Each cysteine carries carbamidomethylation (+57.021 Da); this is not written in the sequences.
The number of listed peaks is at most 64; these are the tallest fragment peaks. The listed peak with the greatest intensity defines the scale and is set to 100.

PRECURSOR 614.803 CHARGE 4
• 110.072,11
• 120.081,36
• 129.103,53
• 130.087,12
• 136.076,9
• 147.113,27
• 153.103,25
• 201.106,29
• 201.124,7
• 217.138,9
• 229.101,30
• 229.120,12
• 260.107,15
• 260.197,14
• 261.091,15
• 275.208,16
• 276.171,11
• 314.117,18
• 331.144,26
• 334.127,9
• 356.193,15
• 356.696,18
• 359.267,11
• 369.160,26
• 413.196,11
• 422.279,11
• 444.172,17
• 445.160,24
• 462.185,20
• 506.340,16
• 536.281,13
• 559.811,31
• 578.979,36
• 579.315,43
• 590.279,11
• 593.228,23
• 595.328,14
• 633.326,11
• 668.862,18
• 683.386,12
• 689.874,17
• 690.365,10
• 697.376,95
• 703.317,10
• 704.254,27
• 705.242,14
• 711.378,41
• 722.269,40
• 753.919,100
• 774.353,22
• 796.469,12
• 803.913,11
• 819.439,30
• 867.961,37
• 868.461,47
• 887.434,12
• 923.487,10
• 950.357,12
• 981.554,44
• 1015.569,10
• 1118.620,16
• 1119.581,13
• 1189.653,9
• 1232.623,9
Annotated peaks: 147.113 = y1, 275.208 = y2, 422.279 = y3, 683.386 = y5, 796.469 = y6, 981.554 = y8, 1118.620 = y9, 559.811 = y9 2+, 1189.653 = y10, 595.328 = y10 2+, 668.862 = y11 2+, 697.376 = y12 2+, 753.919 = y13 2+, 819.439 = y14 2+, 867.961 = y15 2+, 578.979 = y15 3+, 260.107 = b2, 331.144 = b3, 462.185 = b4, 593.228 = b5, 722.269 = b6, 950.357 = b8, 129.103 = y1-H2O, 130.087 = y1-NH3, 923.487 = y16-H2O 2+, 314.117 = b3-NH3, 444.172 = b4-H2O, 445.160 = b4-NH3, 704.254 = b6-H2O, 705.242 = b6-NH3, 201.106 = PM-CO internal, 229.101 = PM internal, 261.091 = ME internal, 276.171 = FK internal, 334.127 = MAM internal, 356.193 = QIN internal, 413.196 = GFAH internal, 110.072 = immonium H, 120.081 = immonium F, 579.315 = y15 3+ isotope, 868.461 = y15 2+ isotope
Peptide: QMAMMEPMIGFAHGQINFFKK
Confidence: confident
PTMs: none; Calculated mass: 2455.1673 Da; Explained intensity: 76%; From protein: DCC-interacting protein 13-beta (APPL2, Q8NEU8); Residues: 193-213; Organism: Homo sapiens; Residues the ladder does not order: Q1-M2, G14-Q15, N17-F18

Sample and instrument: The sample derives from Homo sapiens. Enzymatic digestion was performed using trypsin. Fragmented using HCD.